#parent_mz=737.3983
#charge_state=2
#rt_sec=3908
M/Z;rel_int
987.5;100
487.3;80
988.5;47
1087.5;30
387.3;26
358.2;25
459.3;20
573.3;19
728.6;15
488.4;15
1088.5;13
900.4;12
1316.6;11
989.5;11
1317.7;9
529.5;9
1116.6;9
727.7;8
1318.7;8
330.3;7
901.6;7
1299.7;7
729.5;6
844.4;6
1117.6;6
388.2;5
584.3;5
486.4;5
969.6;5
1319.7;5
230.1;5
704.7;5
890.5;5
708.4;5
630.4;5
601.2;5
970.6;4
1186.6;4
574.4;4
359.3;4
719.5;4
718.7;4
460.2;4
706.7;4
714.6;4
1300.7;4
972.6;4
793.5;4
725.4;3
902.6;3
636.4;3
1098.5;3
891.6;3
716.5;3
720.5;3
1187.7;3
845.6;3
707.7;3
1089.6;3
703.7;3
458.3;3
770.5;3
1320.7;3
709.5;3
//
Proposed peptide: [+229.1629]-QEPPYGADVLR
Chance of being right: 0.99
Also possible: none
PTMs: a TMT 6/10/11-plex tag on the N-terminus
Elemental formula: C63[13C]4H105N16[15N]O20
Cleavages seen: 10 of 10
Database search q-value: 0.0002
From protein: Isoleucine--tRNA ligase (ileS, Q5N1G1)
Protein positions: 628-638
Protein's organism: Synechococcus sp.
Order not shown by the fragments: none
Peak annotations:
- y3, 387.3
- y5, 573.3
- y6, 630.4
- y7, 793.5
- y8, 890.5
- y9, 987.5
- y10, 1116.6
- b1, 358.2
- b2, 487.3
- b3, 584.3
- b5, 844.4
- b7, 972.6
- b8, 1087.5
- b9, 1186.6
- b10, 1299.7
- y9-H2O, 969.6
- y10-H2O, 1098.5
- a1, 330.3
- a2, 459.3
- precursor-H2O^2+, 728.6
- b1 M+1, 359.3
- y3 M+1, 388.2
- b2 M+1, 488.4
- y5 M+1, 574.4
- b5 M+1, 845.6
- y8 M+1, 891.6
- y9 M+1, 988.5
- b8 M+1, 1088.5
- y10 M+1, 1117.6
- b9 M+1, 1187.7
- b10 M+1, 1300.7

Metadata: Sample from Synechococcus elongatus PCC 7942 = FACHB-805. Sample details: strain: PCC 7942; time: dawn; extract: soluble supernatant fraction. Digestion enzyme: trypsin. Fragmentation was carried out by CID, with Orbitrap Fusion Lumos as the instrument. Fragment m/z values are accurate only to about 0.5.